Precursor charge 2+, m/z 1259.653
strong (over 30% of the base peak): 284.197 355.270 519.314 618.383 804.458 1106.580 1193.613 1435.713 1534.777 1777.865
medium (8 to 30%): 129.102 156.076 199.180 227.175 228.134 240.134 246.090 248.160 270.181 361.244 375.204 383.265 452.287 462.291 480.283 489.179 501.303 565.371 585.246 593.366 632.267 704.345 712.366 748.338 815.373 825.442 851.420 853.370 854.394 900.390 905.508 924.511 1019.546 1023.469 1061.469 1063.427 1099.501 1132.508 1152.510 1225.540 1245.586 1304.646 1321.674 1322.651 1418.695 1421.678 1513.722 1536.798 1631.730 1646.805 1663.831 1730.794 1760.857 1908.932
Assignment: LLGVLNMNEVNQSSNTWVGTLTK
Confidence: high, 99%
Also possible: none found
Modifications: none
Formula: C109H180N30O36S
Calculated mass: 2517.2897 Da
Cleavages seen: 19 of 22
Residues whose order the peaks leave open: L5-N6, T22-K23
Annotated peaks: y5 (519.314), y13 (1435.713), y11 (1193.613), y6 (618.383), b3 (284.197), y16 (1777.865), y14 (1534.777), y7 (804.458), a4 (355.270), y10 (1106.580), y13-NH3 (1418.695), LGV internal (270.181), b2 (227.175), y9 (1019.546), b4 (383.265), y15 (1663.831), y8 (905.508), a2 (199.180), y2 (248.160), b6-NH3 (593.366), y12 (1321.674), y12-NH3 (1304.646), y1-H2O (129.102), y4 (462.291), y3 (361.244), y5-H2O (501.303), LN internal (228.134), y17 (1908.932), NM internal (246.090), NMNE internal (489.179), y15-NH3 (1646.805), y16-NH3 (1760.857)

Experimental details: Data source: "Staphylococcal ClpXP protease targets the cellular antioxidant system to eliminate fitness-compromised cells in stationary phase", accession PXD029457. Species of origin: Staphylococcus aureus. The study asks how Staphylococcus aureus maintains population fitness in stationary phase after growth with excess glucose, proposing that acetate-induced protein damage triggers ClpXP-dependent cell death by degrading antioxidant capacity. Proteomes of a clpP mutant and wild type were compared in stationary phase, with three biological replicates per group. Digest: trypsin. Acquisition instrument: Orbitrap Fusion Lumos.